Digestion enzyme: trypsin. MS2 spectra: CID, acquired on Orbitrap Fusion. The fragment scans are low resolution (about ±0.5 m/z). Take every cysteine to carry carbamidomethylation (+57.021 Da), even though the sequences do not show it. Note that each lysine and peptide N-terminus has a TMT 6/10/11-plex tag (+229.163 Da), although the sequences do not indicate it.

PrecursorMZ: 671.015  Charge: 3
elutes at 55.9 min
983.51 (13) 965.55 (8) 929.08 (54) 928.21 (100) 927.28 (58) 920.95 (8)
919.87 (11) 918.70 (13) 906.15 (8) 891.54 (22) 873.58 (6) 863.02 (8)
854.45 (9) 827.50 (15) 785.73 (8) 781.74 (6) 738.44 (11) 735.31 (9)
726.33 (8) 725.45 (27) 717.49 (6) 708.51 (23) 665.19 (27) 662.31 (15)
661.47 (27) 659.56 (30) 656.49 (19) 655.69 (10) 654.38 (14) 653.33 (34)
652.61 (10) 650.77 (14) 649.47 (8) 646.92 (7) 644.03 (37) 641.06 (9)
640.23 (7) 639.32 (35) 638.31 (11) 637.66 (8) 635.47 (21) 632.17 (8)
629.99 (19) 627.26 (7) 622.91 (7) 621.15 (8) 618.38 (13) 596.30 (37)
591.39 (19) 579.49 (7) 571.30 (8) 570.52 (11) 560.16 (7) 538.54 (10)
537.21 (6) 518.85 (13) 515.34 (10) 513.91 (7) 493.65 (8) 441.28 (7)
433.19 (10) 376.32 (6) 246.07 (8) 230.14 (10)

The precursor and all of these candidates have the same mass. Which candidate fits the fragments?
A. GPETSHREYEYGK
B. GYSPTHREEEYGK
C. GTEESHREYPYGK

B

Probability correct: 99%
Ions assigned: b9(2+) = 644.03, y3 = 596.30, y8(2+) = 639.32, precursor-H2O(3+) = 665.19, y4 = 725.45, b10(2+) = 708.51, y6 = 983.51, y7(2+) or b8-H2O(2+) = 570.52, y2 = 433.19, y5 = 854.45, b5 = 735.31, y12(2+) = 863.02, y4 isotope = 726.33, y6-H2O = 965.55, b3 = 537.21, b5-H2O = 717.49, y1 = 376.32